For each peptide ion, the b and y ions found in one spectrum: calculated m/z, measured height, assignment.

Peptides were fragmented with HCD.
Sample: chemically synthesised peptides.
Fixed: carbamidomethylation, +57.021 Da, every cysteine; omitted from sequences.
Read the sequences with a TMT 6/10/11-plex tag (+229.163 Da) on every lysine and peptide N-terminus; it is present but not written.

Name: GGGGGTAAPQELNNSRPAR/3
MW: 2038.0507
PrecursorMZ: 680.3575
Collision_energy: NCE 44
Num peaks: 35
175.119 42 y(1)
246.156 3 y(2)
250.159 2 y(4)++
287.192 8 b(1)
293.675 4 y(5)++
343.209 45 y(3)
344.213 10 b(2)
350.696 2 y(6)++
401.235 10 b(3)
407.718 2 y(7)++
458.256 18 b(4)
464.260 8 y(8)++
499.310 2 y(4)
515.278 40 b(5)
528.781 1 y(9)++
586.342 3 y(5)
592.810 1 y(10)++
616.325 100 b(6)
641.337 15 y(11)++
676.855 3 y(12)++
687.362 93 b(7)
700.385 3 y(6)
712.374 2 y(13)++
758.399 58 b(8)
814.428 4 y(7)
848.430 1 y(17)++
897.458 2 b(17)++
927.512 4 y(8)
932.977 2 b(18)++
983.511 3 b(10)
1056.554 2 y(9)
1112.553 2 b(11)
1184.613 1 y(10)
1281.666 6 y(11)
1352.703 1 y(12)

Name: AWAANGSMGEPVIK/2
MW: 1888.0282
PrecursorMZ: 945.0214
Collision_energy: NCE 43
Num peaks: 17
301.207 100 b(1)
376.276 60 y(1)
487.287 50 b(2)
489.360 30 y(2)
558.324 38 b(3)
588.428 4 y(3)
629.361 16 b(4)
685.481 30 y(4)
743.404 9 b(5)
800.425 6 b(6)
814.524 1 y(5)
871.545 3 y(6)
887.457 8 b(7)
1002.586 1 y(7)
1018.498 2 b(8)
1075.519 4 b(9)
1204.562 5 b(10)

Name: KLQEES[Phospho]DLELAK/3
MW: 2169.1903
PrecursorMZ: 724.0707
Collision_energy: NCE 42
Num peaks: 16
294.218 23 b(1)++
350.760 18 b(2)++
376.276 100 y(1)
414.789 47 b(3)++
447.313 82 y(2)
479.310 43 b(4)++
543.832 34 b(5)++
560.397 52 y(3)
587.428 24 b(1)
684.844 6 b(7)++
689.440 32 y(4)
700.512 8 b(2)
802.524 27 y(5)
828.571 6 b(3)
917.551 7 y(6)
957.613 4 b(4)

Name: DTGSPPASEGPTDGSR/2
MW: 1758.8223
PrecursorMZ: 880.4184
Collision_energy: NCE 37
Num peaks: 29
175.119 11 y(1)
262.151 2 y(2)
319.172 100 y(3)
345.197 27 b(1)
434.199 10 y(4)
446.245 11 b(2)
503.266 14 b(3)
537.247 2 y(11)++
585.773 8 y(12)++
590.298 48 b(4)
632.300 4 y(6)
687.351 3 b(5)
689.321 28 y(7)
784.404 2 b(6)
818.364 3 y(8)
855.441 10 b(7)
905.396 6 y(9)
942.473 6 b(8)
976.433 4 y(10)
1071.516 13 b(9)
1073.486 11 y(11)
1128.537 8 b(10)
1170.539 29 y(12)
1257.571 4 y(13)
1314.592 7 y(14)
1326.637 2 b(12)
1415.640 14 y(15)
1441.664 13 b(13)
1585.718 3 b(15)